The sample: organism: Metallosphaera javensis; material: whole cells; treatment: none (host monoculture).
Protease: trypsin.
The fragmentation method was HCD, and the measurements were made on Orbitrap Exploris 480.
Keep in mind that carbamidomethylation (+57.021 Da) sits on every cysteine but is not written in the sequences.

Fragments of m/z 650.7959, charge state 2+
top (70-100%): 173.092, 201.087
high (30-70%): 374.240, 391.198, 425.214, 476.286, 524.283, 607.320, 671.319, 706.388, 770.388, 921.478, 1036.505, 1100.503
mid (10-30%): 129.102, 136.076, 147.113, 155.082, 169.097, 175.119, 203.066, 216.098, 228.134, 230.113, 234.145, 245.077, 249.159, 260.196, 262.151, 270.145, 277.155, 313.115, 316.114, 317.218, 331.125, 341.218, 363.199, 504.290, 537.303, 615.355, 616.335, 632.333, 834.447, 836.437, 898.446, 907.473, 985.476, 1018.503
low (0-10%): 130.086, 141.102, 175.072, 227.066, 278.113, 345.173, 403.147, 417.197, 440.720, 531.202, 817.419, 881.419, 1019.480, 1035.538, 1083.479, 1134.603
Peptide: AEDSQVM(+15.99)VYSR [almost certain, 99%]
Modifications: oxidation on M7
Formula: C53H85N15O21S
Calculated monoisotopic mass: 1299.5765 Da
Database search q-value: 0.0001
Precursor neutral mass: 1299.577 Da
Assignments: 173.092 = a2+, 201.087 = b2+, 671.319 = y5+, 770.388 = y6+, 1036.505 = y9-CH4SO+, 706.388 = y6-CH4SO+, 607.320 = y5-CH4SO+, 1100.503 = y9+, 425.214 = y3+, 524.283 = y4+, 921.478 = y8-CH4SO+, 262.151 = y2+, 316.114 = b3+, 985.476 = y8+, 834.447 = y7-CH4SO+, 898.446 = y7+, 175.119 = y1+, 203.066 = int. DS, 313.115 = int. DSQ-H2O, 136.076 = imm(Y), 216.098 = int. SQ, 245.077 = int. ED, 331.125 = int. DSQ, 228.134 = int. QV, 403.147 = b4+, 175.072 = int. DS-CO, 531.202 = b5+, 881.419 = y7-NH3+, 227.066 = int. ED-H2O, 440.720 = y7-H2O++, 1083.479 = y9-NH3+